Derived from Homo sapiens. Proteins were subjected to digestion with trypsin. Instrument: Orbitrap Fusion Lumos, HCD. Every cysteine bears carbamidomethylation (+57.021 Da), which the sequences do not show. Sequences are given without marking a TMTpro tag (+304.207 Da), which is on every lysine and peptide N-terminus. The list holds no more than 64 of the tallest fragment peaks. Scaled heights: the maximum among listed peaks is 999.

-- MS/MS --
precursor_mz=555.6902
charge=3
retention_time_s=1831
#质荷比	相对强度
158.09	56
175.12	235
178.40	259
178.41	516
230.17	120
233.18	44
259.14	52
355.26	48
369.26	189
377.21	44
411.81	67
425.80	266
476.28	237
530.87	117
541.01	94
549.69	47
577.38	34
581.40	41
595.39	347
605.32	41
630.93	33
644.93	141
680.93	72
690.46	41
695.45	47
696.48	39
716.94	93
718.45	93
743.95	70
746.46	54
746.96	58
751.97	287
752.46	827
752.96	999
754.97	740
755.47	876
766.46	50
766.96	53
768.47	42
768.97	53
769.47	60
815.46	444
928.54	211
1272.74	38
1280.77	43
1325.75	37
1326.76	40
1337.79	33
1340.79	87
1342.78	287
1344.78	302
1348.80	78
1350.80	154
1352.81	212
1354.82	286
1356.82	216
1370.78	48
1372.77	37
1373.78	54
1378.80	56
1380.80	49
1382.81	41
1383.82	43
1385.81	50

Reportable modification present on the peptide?
No modification to report.

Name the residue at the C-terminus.
Arginine (R)

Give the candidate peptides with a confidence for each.
1) KLPLEVTTR | 0.99

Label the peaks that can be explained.
y1-NH3: 158.09
y1: 175.12
y2-NH3: 259.14
b1^2: 369.26
y3: 377.21
b2^2: 425.80
y4: 476.28
b4^2: 530.87
prec-H2O^3: 549.69
b5^2: 595.39
y5: 605.32
b6^2: 644.93
b7^2: 695.45
y7: 815.46
y8: 928.54

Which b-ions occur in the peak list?
b1, b2, b4, b5, b6 and b7.

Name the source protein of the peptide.
ATPase MORC2 (MORC2, Q9Y6X9), residues 592 to 600.